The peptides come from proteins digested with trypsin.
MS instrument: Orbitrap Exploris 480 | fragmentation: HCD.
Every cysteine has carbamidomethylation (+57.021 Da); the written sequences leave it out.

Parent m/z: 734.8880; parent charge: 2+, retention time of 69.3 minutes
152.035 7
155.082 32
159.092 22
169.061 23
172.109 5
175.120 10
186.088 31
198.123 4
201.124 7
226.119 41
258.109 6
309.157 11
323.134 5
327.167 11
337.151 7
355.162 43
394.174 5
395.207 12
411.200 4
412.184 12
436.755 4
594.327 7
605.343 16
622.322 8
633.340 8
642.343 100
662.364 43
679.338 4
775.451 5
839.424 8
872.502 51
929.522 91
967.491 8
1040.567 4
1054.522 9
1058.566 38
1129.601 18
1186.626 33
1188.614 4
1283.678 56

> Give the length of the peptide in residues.
The peptide is 15 residues long.

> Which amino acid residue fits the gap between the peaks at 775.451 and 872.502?
Delta = 97.051; match: proline (P) (residue mass 97.053).

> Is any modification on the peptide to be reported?
No, none.

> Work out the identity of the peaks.
175.120,y1 +R
395.207,y3 +GY
605.343,y5 +PI
662.364,y6 +G
775.451,y7 +I
872.502,y8 +P
436.755,y8²⁺
929.522,y9 +G
1058.566,y10 +E
1129.601,y11 +A
1186.626,y12 +G
1283.678,y13 +P
642.343,y13²⁺
186.088,b2 +GQ
411.200,b5 +PGA
633.340,y13-H2O²⁺
169.061,b2-NH3
323.134,b4-NH3
394.174,b5-NH3
155.082,internal PG
198.123,internal QP-CO
226.119,internal QP
258.109,internal GAE
355.162,internal PGAE
412.184,internal PGAEG

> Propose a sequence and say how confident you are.
GQPGAEGPIGPIGYR
Probability correct: 90%